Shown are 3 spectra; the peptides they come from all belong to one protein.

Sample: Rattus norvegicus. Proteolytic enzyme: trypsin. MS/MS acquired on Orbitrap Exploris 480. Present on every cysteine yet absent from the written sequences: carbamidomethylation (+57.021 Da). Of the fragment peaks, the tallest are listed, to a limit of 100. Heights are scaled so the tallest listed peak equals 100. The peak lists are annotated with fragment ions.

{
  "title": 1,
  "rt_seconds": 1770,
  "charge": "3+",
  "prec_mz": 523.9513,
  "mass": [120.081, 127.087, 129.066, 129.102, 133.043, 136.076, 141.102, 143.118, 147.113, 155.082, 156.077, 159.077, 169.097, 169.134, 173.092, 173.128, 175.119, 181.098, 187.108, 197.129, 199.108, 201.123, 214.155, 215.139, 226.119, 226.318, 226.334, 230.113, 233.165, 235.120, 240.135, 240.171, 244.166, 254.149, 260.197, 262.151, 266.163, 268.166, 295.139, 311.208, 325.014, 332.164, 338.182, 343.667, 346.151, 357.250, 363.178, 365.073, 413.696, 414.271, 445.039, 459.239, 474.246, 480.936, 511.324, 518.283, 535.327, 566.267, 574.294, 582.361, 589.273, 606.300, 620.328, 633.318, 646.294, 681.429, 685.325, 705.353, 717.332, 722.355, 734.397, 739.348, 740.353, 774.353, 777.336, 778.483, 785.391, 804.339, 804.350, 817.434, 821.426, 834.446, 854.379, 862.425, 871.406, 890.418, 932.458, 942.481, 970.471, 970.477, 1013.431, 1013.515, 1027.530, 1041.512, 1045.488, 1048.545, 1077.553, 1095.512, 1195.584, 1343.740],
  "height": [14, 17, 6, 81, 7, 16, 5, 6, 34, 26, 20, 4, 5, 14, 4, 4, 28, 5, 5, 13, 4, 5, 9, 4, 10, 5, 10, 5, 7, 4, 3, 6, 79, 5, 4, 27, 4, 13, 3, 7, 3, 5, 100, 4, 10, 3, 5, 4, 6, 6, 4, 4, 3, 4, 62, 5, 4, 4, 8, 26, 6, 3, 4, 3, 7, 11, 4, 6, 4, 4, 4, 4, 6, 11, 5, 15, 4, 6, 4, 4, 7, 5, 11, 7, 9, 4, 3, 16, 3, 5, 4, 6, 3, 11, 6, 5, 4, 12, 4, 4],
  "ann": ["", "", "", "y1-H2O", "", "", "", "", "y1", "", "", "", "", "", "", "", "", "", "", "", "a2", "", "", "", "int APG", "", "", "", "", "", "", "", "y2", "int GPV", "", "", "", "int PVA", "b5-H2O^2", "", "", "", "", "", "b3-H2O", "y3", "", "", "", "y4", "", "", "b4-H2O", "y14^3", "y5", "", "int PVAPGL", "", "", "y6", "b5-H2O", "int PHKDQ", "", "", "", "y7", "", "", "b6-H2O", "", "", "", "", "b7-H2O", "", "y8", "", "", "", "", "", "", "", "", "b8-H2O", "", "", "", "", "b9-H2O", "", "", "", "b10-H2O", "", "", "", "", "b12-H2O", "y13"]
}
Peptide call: EPHKDQGPVAPGLPK
Match confidence: very high

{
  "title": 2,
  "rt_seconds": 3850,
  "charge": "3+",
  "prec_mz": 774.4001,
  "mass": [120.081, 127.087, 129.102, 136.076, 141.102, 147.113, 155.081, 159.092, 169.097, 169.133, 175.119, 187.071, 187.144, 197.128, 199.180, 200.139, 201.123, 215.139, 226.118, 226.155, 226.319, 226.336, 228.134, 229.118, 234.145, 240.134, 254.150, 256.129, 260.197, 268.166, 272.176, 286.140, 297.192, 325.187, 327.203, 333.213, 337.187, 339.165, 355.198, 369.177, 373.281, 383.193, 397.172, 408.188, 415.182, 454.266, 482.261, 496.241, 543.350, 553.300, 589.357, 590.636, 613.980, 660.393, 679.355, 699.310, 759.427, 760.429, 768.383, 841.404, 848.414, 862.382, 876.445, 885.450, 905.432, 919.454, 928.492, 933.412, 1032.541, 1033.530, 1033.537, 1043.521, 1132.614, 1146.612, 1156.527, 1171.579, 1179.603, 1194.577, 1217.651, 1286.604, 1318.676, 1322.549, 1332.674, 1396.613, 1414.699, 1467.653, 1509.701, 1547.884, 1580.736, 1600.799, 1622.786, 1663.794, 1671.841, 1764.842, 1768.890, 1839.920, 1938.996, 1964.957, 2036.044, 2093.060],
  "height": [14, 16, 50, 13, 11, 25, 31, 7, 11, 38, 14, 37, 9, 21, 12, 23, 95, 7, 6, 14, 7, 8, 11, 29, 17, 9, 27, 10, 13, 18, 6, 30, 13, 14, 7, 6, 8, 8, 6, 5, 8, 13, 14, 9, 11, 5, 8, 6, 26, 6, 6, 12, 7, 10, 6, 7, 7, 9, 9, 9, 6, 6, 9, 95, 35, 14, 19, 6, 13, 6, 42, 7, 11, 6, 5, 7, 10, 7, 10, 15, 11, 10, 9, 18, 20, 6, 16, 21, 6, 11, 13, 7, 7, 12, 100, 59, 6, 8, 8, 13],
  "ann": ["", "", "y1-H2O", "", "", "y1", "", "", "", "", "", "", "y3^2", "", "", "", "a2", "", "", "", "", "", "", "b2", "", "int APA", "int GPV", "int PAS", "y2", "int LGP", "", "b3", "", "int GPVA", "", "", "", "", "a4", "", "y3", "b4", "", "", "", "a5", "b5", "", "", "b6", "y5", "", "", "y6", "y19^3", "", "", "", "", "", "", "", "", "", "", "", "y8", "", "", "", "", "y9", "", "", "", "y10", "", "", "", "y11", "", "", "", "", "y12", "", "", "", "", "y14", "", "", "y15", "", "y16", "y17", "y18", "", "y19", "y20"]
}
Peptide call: DLGPVAPASVKDQDHMASELLK
Match confidence: very high
Probably co-isolated: EVGEVLCTDPLVSK (2+), giving y2 234.145, y3 333.213, b4 415.182, y5 543.350, y7 759.427, y8 919.454, y9 1032.541

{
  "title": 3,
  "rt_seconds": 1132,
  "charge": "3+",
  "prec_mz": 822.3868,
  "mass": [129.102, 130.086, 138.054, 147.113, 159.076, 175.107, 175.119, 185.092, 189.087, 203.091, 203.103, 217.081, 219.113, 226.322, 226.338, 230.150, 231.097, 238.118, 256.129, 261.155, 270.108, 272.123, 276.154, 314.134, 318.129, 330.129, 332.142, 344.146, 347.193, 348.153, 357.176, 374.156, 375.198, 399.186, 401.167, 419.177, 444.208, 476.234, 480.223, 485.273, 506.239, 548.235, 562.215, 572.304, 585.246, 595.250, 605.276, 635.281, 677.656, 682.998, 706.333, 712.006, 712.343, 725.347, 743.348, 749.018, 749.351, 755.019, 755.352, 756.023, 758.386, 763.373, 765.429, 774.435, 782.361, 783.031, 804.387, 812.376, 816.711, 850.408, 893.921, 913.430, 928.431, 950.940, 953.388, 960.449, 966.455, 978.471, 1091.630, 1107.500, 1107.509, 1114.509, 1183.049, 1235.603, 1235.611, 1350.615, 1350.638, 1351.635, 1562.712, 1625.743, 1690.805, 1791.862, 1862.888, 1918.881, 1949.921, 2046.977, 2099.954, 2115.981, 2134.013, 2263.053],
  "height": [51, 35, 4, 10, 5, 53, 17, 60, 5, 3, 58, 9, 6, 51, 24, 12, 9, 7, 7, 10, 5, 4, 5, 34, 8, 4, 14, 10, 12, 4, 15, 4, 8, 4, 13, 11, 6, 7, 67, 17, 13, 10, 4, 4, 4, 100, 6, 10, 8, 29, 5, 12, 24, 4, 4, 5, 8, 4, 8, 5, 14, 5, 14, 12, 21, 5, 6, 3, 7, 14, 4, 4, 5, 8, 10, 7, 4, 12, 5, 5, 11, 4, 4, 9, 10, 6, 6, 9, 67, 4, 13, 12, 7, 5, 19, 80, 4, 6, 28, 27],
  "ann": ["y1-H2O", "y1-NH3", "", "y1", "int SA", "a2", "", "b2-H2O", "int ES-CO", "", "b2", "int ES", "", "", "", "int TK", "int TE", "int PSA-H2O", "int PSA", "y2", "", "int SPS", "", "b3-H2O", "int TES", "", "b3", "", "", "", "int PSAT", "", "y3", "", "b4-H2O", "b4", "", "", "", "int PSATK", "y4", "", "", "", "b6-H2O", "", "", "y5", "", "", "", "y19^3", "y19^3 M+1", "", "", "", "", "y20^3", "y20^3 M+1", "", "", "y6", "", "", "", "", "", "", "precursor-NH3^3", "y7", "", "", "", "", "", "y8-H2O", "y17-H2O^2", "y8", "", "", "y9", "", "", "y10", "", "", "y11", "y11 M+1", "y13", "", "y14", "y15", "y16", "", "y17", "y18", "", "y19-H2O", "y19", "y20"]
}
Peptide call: TTESPSATKPDDKEQSKEMNNK
Match confidence: very high

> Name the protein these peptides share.
Microtubule-associated protein 6 (Map6, Q63560).

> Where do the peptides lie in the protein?
TTESPSATKPDDKEQSKEMNNK (587-608), EPHKDQGPVAPGLPK (631-645), DLGPVAPASVKDQDHMASELLK (701-722).

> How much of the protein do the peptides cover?
Coverage: 59 of 952 residues, 6%.